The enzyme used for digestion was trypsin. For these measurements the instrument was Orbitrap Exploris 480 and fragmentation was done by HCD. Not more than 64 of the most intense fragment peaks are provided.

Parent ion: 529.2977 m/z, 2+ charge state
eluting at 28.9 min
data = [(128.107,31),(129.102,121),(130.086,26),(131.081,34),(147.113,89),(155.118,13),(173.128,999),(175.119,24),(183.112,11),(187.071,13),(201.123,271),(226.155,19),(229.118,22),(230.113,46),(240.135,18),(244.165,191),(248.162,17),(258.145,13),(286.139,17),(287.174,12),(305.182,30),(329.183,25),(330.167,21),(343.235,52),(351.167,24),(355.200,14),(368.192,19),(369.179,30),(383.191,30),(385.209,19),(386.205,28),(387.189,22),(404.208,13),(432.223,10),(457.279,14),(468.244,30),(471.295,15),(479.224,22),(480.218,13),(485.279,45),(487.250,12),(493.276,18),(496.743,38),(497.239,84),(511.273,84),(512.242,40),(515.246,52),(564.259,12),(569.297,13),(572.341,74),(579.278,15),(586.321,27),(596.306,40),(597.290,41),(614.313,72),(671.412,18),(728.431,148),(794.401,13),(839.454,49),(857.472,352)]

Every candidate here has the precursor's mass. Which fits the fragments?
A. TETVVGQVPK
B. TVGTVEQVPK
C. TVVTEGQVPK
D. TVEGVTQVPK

D, peptide TVEGVTQVPK. Compare the matched b and y ions: 4 for A, 7 for B, 7 for C and 11 for D.

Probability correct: 0.99
Explained peaks:
y1-H2O: 129.102
y1-NH3: 130.086
y1: 147.113
a2: 173.128
b2-H2O: 183.112
internal-EG: 187.071
b2: 201.123
y2-H2O: 226.155
internal-VE: 229.118
internal-TQ: 230.113
internal-GVT-H2O: 240.135
y2: 244.165
internal-GVT: 258.145
internal-VEG: 286.139
internal-VTQ: 329.183
b3: 330.167
y3: 343.235
b4-H2O: 369.179
internal-VEGV: 385.209
internal-GVTQ: 386.205
b4: 387.189
b5-H2O: 468.244
y4: 471.295
b6-H2O: 569.297
y5: 572.341
y6: 671.412
y7: 728.431
y8: 857.472